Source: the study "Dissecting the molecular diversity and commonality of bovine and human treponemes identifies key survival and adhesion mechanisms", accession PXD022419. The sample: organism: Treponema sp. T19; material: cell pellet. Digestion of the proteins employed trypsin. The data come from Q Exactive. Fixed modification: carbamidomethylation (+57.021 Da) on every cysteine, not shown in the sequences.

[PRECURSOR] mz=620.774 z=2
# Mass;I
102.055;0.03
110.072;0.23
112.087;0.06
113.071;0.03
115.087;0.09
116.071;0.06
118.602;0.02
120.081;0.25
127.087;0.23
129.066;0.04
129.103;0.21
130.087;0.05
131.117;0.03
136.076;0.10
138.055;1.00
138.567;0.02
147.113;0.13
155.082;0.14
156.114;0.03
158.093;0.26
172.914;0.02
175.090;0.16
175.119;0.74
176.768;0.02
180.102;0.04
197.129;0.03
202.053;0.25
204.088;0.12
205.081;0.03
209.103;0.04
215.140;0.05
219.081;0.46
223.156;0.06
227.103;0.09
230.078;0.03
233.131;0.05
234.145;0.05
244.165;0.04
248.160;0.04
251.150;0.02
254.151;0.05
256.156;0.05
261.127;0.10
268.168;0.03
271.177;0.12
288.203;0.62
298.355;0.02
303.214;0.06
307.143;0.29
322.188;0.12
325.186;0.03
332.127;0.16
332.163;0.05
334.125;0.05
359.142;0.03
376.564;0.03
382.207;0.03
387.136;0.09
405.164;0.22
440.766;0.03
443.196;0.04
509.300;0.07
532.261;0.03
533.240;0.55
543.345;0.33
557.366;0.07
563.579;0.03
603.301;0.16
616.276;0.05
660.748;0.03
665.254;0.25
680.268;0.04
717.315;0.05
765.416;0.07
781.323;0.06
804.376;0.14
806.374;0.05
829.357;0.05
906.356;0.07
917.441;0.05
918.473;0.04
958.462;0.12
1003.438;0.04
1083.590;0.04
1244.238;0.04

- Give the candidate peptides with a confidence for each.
  1. AM(ox)LQTM(ox)PECK: 99%

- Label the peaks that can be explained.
  147.113: y1, 307.143: y2, 533.240: y4, 680.268: y5, 781.323: y6, 219.081: b2, 332.163: b3, 129.103: y1-H2O, 130.087: y1-NH3, 616.276: y5-CH4SO, 332.127: y5-NH3(2+), 958.462: y8-CH4SO, 155.082: b2-CH4SO, 443.196: b4-NH3, 102.055: Imm-E

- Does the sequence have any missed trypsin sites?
  No missed sites.

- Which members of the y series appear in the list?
  y1, y2, y4, y5 and y6.

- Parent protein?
  Small ribosomal subunit protein uS3 (rpsC, A0AA87NNQ9, Treponema medium), residues 41 to 50.